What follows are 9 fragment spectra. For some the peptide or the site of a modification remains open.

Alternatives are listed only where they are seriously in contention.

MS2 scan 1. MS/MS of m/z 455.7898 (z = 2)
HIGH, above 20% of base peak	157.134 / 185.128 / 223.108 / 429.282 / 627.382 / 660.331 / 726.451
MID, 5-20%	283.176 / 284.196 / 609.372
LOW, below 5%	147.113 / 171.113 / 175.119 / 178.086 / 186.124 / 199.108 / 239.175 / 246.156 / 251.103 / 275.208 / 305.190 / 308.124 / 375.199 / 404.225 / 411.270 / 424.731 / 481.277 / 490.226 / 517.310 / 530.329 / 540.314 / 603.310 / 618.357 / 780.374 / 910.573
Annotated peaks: y1 +K at 147.113; y2 +K at 275.208; y4 +PG at 429.282; y5 +T at 530.329; y6 +P at 627.382; y7 +V at 726.451; b2 +AL at 185.128; b3 +V at 284.196; y6-18 at 609.372; y6-18^2 at 305.190; y8-18^2 at 411.270; b7-18 at 618.357; a2 at 157.134; parent at 910.573; internal-PT-28 at 171.113; internal-GK at 186.124; internal-PT at 199.108; internal-PGK at 283.176; internal-PTPGK at 481.277
Proposed peptides:
- ALVPTPGKK (near certain, 99%)
Precursor error: +0.3 ppm
Share of listed intensity explained: 76%
Bonds covered: 6 of 8
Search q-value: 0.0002
Order not shown by the fragments: A1-L2, P6-G7

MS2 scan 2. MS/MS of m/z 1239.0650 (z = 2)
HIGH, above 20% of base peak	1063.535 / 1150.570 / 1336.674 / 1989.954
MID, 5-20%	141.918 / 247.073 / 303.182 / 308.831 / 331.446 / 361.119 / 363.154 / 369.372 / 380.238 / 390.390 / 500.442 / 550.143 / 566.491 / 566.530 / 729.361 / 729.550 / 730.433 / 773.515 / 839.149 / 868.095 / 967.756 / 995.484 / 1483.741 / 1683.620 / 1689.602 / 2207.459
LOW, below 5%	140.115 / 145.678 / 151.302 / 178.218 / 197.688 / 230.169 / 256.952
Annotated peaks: y11 at 1063.535; y12 +S at 1150.570; y14 +SV at 1336.674; y15 +F at 1483.741; b2 +DM at 247.073; b3 +N at 361.119; internal-SSTS at 363.154
Proposed peptides:
- DMNQPSSSFFSVSPSSTSSATVAR (very likely, 90%)
Precursor error: -0.9 ppm
Share of listed intensity explained: 46%
Bonds covered: 6 of 23
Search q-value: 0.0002
Order not shown by the fragments: D1-M2, Q4-F9, S11-V12, P14-R24

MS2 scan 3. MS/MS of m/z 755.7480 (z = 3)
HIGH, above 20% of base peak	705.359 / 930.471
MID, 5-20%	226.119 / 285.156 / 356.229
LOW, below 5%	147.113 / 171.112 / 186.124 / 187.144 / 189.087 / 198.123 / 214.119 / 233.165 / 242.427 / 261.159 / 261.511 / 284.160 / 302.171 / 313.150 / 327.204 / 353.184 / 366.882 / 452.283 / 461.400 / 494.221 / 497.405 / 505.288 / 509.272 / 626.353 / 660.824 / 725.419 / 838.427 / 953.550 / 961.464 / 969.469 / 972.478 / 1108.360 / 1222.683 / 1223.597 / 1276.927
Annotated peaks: y1 +K at 147.113; y7 at 705.359; y7^2 at 353.184; y9 +PQ at 930.471; b2 +VA at 171.112; b3 +N at 285.156; b12 at 1222.683; internal-NV-28 at 186.124; internal-TS at 189.087; internal-PQ-28 at 198.123; internal-NV at 214.119; internal-PQ at 226.119; internal-TSL-18 at 284.160; internal-TSL at 302.171; internal-PNT at 313.150; internal-LVN at 327.204; internal-PNTSLL at 626.353
Proposed peptides:
- VANVPNTSLLVNIPQPTAASMK (very likely, 90%)
Precursor error: +1.0 ppm
Share of listed intensity explained: 74%
Bonds covered: 6 of 21
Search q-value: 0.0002
Order not shown by the fragments: V1-A2, V4-N12, P14-Q15, P16-M21

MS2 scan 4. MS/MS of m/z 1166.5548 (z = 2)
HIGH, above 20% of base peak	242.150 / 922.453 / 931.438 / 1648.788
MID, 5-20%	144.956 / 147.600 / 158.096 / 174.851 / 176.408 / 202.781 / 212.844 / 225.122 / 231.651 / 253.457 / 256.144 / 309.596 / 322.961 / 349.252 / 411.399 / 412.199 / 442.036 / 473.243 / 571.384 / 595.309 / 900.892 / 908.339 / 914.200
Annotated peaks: y8 at 922.453; y14 at 1648.788; b2 +LQ at 242.150; b2-17 at 225.122; internal-PWQ at 412.199; internal-LDPF at 473.243
Proposed peptides:
- LQETPDPWQSLDPFDSLESK (toss-up, 60%)

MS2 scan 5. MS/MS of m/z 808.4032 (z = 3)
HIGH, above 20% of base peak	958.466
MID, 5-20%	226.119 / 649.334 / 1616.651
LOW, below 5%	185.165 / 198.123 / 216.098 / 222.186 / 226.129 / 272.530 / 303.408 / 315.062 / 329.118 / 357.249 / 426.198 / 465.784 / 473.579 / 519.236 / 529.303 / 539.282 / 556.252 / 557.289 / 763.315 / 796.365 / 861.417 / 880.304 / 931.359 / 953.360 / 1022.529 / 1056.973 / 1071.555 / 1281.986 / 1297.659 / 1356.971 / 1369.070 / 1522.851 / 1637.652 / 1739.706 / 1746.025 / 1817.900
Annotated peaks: y5 at 649.334; y7 +PD at 861.417; y8 +P at 958.466; y9 +L at 1071.555; b3 +AGS at 216.098; b6 +VEL at 557.289; b5-18 at 426.198; b6-18 at 539.282; internal-PQ-28 at 198.123; internal-PQ at 226.119
Proposed peptides:
- AGSVELPASSPMPQLPPDTLEMR (very likely, 90%)
Precursor error: +0.2 ppm
Share of listed intensity explained: 64%
Bonds covered: 6 of 22
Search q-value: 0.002
Order not shown by the fragments: A1-S3, V4-L6, P7-Q14, P17-D18, T19-R23

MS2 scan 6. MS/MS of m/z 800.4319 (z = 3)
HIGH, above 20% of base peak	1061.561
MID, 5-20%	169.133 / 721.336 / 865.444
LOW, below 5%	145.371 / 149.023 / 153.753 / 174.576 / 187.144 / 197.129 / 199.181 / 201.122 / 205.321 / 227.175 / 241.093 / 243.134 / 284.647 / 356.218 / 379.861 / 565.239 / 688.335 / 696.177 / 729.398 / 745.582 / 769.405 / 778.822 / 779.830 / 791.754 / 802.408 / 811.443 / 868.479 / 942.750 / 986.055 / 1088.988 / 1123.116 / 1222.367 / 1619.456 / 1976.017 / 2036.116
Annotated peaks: y7 at 865.444; y9 +PV at 1061.561; b2 +LI at 227.175; b3 +E at 356.218; b7 at 769.405; b8 +V at 868.479; a2 at 199.181; internal-VP-28 at 169.133; internal-VP at 197.129; internal-IE at 243.134
Proposed peptides:
- LIEIGENVLNGSVPVSQFEINK (very likely, 90%)
Precursor error: -0.2 ppm
Share of listed intensity explained: 63%
Bonds covered: 6 of 21
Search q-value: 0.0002
Order not shown by the fragments: I4-N7, L9-V13, P14-V15, S16-K22

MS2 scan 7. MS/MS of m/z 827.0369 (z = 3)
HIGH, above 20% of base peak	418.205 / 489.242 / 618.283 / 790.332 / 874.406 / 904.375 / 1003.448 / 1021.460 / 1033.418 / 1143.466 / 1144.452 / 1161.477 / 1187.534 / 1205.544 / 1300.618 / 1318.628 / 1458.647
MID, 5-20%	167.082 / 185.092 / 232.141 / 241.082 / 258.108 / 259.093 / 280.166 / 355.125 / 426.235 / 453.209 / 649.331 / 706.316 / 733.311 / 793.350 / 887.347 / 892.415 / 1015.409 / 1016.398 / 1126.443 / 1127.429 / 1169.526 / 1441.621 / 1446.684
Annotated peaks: y2 +GR at 232.141; y4 +GE at 418.205; y5 +A at 489.242; y6 +E at 618.283; y7 +D at 733.311; y8 +G at 790.332; y9 +N at 904.375; y10 +E at 1033.418; y11 +Q at 1161.477; y14 +PSI at 1458.647; b2 +EE at 259.093; b6 at 706.316; b7 +S at 793.350; b8 +V at 892.415; b9 +E at 1021.460; b11 +PS at 1205.544; b12 +I at 1318.628; b13 +Q at 1446.684; y9-17 at 887.347; y10-18 at 1015.409; y10-17 at 1016.398; y11-18 at 1143.466; y11-17 at 1144.452; y14-17 at 1441.621; b2-18 at 241.082; b3-18 at 355.125; b8-18 at 874.406; b9-18 at 1003.448; b11-18 at 1187.534; b12-18 at 1300.618; internal-PS-18 at 167.082; internal-PS at 185.092; internal-QE at 258.108; internal-PSIQ at 426.235; internal-HSVE at 453.209; internal-PVHSVE at 649.331
Proposed peptides:
- EENPVHSVEPSIQENGDEAGEGR (near certain, 99%)
Precursor error: -0.3 ppm
Share of listed intensity explained: 97%
Bonds covered: 15 of 22
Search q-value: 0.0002
Order not shown by the fragments: N3-H6, P10-S11, G20-E21, G22-R23

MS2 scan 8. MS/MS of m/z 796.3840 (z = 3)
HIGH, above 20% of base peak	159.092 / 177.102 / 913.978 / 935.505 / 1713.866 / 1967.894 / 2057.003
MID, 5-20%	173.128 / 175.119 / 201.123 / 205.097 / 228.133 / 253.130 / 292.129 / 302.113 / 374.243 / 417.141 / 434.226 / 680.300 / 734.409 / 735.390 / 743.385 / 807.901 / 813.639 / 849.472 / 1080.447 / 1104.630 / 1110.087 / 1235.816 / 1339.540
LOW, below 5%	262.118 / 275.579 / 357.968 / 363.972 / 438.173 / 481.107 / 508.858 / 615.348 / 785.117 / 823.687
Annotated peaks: y4 at 434.226; y7 +STL at 735.390; y9 +SI at 935.505; y14^2 at 743.385; y15^2 +E at 807.901; y16 +V at 1713.866; y17^2 +L at 913.978; y19 +DD at 2057.003; internal-LS-28 at 173.128; internal-LS at 201.123; internal-WD at 302.113; internal-WDD at 417.141; internal-EGHN at 438.173; imm W at 159.092
Proposed peptides:
- GSWDDLVEGHNELSISTLTADK (very likely, 90%)
Precursor error: +0.6 ppm
Share of listed intensity explained: 50%
Bonds covered: 8 of 21
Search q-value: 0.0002
Order not shown by the fragments: G1-W3, G9-L13, S14-I15, S16-L18, T19-K22

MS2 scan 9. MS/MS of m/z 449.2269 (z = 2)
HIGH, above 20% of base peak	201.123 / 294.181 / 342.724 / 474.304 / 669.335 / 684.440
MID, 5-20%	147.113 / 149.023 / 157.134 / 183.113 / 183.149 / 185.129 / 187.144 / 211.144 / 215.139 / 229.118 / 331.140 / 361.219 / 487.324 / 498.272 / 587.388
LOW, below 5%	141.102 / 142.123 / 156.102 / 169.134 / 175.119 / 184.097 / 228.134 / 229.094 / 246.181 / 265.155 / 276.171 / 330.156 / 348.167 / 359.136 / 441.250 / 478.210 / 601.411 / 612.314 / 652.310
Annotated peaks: y1 +K at 147.113; y2 +F at 294.181; y3 +F at 441.250; y4 +G at 498.272; y5 +N at 612.314; y6 +G at 669.335; b2 +DL at 229.118; y2-18 at 276.171; y6-17 at 652.310; a2 at 201.123; internal-GNG at 229.094
Proposed peptides:
- DLGNGFFK (near certain, 99%)
Precursor error: +0.0 ppm
Share of listed intensity explained: 47%
Bonds covered: 6 of 7
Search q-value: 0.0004
Order not shown by the fragments: D1-L2

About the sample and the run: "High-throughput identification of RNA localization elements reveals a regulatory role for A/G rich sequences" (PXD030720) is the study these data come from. Derived from Mus musculus. Proteolysis was carried out with trypsin. Spectrometer: Q Exactive HF. Fragment peaks have been charge-reduced to 1+ wherever their charge could be determined.